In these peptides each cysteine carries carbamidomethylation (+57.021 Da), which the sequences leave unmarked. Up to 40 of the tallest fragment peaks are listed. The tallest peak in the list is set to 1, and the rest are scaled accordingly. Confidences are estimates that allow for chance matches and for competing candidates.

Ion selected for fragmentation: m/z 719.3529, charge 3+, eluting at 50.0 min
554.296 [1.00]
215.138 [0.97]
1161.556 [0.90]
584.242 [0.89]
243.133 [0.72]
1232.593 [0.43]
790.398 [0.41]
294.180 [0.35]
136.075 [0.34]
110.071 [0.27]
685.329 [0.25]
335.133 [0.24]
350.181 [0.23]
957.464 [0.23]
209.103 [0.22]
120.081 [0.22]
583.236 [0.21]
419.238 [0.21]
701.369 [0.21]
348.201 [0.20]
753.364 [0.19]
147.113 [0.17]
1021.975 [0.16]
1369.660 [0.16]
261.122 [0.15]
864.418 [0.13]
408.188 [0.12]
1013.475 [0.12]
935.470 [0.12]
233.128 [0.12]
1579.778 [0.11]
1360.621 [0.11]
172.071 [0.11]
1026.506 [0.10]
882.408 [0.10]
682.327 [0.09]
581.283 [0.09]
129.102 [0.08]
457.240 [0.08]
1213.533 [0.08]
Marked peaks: imm(H) at 110.07, imm(F) at 120.08, y1-H2O at 129.10, imm(Y) at 136.08, y1 at 147.11, int. NG at 172.07, int. HA at 209.10, a2 at 215.14, int. YP-CO at 233.13, b2 at 243.13, int. YP at 261.12, y2 at 294.18, int. NGY at 335.13, int. PLH at 348.20, int. YFP at 408.19, int. PLHA at 419.24, y3 at 457.24, y4 at 554.30, y9^2+ at 581.28, y11^2+ at 685.33, y5 at 701.37, y13^2+ at 790.40, y6 at 864.42, y7 at 935.47, y16^2+ at 957.46, y17-NH3^2+ at 1013.48, y17^2+ at 1021.98, y9 at 1161.56, y10 at 1232.59, y11 at 1369.66, y13 at 1579.78
Plausible peptides:
- IENGYPLHAPEAYFPYFK (confident)
Modified residues: none | Chemical formula: C106H142N22O27 | Calculated mass: 2155.0415 Da | Share of listed intensity explained: 82% | Measured neutral mass: 2155.037 Da | Residues whose order the peaks leave open: N3-Y5, P6-L7, P10-E11

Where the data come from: Experimental condition: run type: standard. Which fragmentation method? HCD. Material: synthetic peptides.